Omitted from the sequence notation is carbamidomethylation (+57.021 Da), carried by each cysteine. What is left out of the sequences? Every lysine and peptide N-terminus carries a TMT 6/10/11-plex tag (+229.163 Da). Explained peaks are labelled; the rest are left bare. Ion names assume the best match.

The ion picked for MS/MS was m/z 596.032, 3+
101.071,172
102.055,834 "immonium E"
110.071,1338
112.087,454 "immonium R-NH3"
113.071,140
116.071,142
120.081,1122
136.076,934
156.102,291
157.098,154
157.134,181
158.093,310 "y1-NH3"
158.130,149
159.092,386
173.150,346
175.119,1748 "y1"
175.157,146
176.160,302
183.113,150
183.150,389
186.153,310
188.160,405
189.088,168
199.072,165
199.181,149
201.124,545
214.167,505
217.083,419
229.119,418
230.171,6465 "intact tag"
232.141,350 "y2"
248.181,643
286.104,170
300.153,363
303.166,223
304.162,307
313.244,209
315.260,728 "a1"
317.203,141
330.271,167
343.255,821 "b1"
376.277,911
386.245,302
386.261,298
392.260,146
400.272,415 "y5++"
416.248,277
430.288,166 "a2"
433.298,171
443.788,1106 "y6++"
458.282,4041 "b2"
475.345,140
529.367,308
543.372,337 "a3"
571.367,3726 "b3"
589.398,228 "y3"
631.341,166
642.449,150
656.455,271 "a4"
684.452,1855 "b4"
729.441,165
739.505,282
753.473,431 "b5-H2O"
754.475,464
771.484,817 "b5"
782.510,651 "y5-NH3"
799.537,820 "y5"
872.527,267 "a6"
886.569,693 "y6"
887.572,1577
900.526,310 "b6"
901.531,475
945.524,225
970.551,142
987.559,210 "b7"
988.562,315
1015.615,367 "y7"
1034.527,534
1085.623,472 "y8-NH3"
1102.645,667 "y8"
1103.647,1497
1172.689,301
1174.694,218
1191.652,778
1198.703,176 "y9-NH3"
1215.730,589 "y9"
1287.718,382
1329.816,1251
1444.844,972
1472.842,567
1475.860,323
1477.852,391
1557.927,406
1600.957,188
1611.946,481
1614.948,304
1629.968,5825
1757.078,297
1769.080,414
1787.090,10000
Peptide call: LDLISESPIKGR
Chance of being right: 99%
Modifications: only the fixed ones; Molecular formula: C74[13C]8H142N18[15N]2O23; Share of listed intensity explained: 41%; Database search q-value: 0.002; Peptide ends: one end was not made by the enzyme; Residues the ladder does not order: P8-I9

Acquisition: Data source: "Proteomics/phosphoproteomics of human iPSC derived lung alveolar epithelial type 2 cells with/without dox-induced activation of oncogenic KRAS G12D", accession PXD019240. Sample species: Homo sapiens. Experimental condition: strain: iPSC line with NKX2-1 GFP and SFTPC tdTomato reporters; material: iPSC-derived alveolar epithelial type 2 cells; genotype: doxycycline-inducible KRAS G12D in AAVS1; extract: whole proteome; tmt mix: doxycycline vs vehicle. enzyme=trypsin. Data were collected on Q Exactive HF-X. Peaks come from MaxQuant's processed lists, in which most multiply charged fragments are given as 1+.